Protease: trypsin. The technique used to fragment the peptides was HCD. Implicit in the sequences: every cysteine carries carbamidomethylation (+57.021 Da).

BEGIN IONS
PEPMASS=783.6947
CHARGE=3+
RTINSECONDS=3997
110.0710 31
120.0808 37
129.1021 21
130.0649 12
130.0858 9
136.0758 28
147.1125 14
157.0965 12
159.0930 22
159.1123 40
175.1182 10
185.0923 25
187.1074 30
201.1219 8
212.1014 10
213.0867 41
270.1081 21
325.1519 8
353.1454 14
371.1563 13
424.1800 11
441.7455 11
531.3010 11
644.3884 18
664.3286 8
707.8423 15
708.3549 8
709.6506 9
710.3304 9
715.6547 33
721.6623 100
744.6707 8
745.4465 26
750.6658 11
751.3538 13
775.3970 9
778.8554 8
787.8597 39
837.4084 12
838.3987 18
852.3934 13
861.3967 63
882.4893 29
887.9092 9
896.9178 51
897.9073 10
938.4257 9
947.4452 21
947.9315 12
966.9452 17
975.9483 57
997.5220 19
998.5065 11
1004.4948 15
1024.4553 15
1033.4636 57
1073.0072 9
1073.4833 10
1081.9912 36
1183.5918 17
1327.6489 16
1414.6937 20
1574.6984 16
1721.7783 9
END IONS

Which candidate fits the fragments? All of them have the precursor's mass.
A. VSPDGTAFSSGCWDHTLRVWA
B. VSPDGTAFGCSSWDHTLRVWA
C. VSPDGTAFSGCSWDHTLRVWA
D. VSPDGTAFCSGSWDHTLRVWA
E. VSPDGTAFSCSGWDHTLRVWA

Best fit: D
Matched b and y ions by option: 17 for A, 17 for B, 17 for C, 21 for D and 19 for E.

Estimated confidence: confident
Peak identities: 110.0710 imm. H | 120.0808 imm. F | 157.0965 internal SP-CO | 159.0930 imm. W | 159.1123 a2 | 185.0923 internal SP | 187.1074 b2 | 213.0867 internal PD | 270.1081 internal PDG | 371.1563 internal PDGT | 441.7455 y7++ | 531.3010 y4 | 644.3884 y5 | 664.3286 y11++ | 707.8423 y12++ | 721.6623 y19+++ | 745.4465 y6 | 750.6658 y20+++ | 778.8554 y13-H2O++ | 787.8597 y13++ | 852.3934 y14-H2O++ | 861.3967 y14++ | 882.4893 y7 | 887.9092 y15-H2O++ | 896.9178 y15++ | 938.4257 y16-H2O++ | 947.4452 y16++ | 966.9452 y17-H2O++ | 975.9483 y17++ | 997.5220 y8 | 1024.4553 y18-H2O++ | 1033.4636 y18++ | 1073.4833 y19-NH3++ | 1081.9912 y19++ | 1183.5918 y9 | 1327.6489 y11 | 1414.6937 y12 | 1574.6984 y13 | 1721.7783 y14